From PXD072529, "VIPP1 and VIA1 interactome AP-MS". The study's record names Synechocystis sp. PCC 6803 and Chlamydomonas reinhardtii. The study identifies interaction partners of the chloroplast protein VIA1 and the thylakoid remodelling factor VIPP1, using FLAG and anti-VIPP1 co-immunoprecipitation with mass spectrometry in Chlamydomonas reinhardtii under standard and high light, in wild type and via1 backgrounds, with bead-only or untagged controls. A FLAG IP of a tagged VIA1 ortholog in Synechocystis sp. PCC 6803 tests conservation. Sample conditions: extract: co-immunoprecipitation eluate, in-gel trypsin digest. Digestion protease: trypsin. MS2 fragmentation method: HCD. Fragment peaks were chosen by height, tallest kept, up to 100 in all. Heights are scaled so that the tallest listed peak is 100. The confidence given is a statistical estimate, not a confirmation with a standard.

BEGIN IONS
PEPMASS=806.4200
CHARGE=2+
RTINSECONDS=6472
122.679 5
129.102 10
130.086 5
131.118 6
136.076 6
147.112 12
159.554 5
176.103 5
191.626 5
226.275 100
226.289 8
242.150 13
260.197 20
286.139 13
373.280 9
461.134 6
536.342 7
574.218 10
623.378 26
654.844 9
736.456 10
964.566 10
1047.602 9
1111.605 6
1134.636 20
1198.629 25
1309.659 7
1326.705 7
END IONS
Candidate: GDIQSM(ox)DLISYILK (prob. 99%)
Mods: oxidation on M6
Chemical formula: C71H118N16O24S
Theoretical neutral mass: 1610.8226 Da
Mass error: +1.8 ppm
Bond coverage: 10 of 13
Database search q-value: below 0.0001
Organism: Chlamydomonas reinhardtii
Observed mass: 1610.825 Da
Stretches of unproven order: G1-I3, D7-L8
Peak assignments: 129.102 -> y1-H2O | 130.086 -> y1-NH3 | 136.076 -> imm(Y) | 147.112 -> y1 | 242.150 -> internal IQ | 260.197 -> y2 | 286.139 -> b3 | 373.280 -> y3 | 536.342 -> y4 | 623.378 -> y5 | 654.844 -> y11-H2O++ | 736.456 -> y6 | 964.566 -> y8 | 1047.602 -> y9-CH4SO | 1111.605 -> y9 | 1134.636 -> y10-CH4SO | 1198.629 -> y10 | 1309.659 -> y11-NH3 | 1326.705 -> y11